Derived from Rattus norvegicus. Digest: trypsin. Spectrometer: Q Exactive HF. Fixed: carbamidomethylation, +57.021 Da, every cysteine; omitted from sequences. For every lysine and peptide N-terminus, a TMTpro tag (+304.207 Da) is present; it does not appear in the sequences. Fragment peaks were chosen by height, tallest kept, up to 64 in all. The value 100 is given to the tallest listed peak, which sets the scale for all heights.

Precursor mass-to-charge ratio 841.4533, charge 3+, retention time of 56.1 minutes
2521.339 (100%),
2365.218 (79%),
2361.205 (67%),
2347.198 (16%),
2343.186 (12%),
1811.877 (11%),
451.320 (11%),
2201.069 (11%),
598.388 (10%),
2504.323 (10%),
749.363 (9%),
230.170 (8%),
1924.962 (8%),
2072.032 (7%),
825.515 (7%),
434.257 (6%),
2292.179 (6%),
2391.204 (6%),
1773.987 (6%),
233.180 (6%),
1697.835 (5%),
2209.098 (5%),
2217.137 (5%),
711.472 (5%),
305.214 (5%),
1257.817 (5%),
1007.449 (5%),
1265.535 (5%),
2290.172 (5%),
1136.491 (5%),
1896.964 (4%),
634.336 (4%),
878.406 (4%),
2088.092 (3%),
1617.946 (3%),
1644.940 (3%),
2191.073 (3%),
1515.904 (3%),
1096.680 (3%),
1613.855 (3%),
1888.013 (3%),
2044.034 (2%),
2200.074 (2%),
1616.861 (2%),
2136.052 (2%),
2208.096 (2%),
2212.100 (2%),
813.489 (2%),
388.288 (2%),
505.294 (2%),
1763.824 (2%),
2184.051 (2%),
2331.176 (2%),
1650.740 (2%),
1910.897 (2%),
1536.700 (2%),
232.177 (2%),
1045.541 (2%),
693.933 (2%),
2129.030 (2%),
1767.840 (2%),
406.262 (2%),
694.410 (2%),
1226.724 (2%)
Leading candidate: EAEDEEEEKNLFK
Reliability: high, 99%
Competing matches: n/a
Mods: only the fixed ones
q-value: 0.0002
From protein: Translational activator of cytochrome c oxidase 1 (Taco1, B2RYT9)
Observed mass: 2521.338 Da
Stretches of unproven order: none
Annotation:
* 451.320 = y1 +K
* 598.388 = y2 +F
* 711.472 = y3 +L
* 825.515 = y4 +N
* 1257.817 = y5 +K
* 693.933 = y6++ +E
* 1515.904 = y7 +E
* 1644.940 = y8 +E
* 1773.987 = y9 +E
* 434.257 = b1 +E
* 505.294 = b2 +A
* 634.336 = b3 +E
* 749.363 = b4 +D
* 878.406 = b5 +E
* 1007.449 = b6 +E
* 1136.491 = b7 +E
* 1265.535 = b8 +E
* 1697.835 = b9 +K
* 1811.877 = b10 +N
* 1924.962 = b11 +L
* 2072.032 = b12 +F
* 406.262 = a1
* 1896.964 = a11
* 2044.034 = a12
* 305.214 = tag ion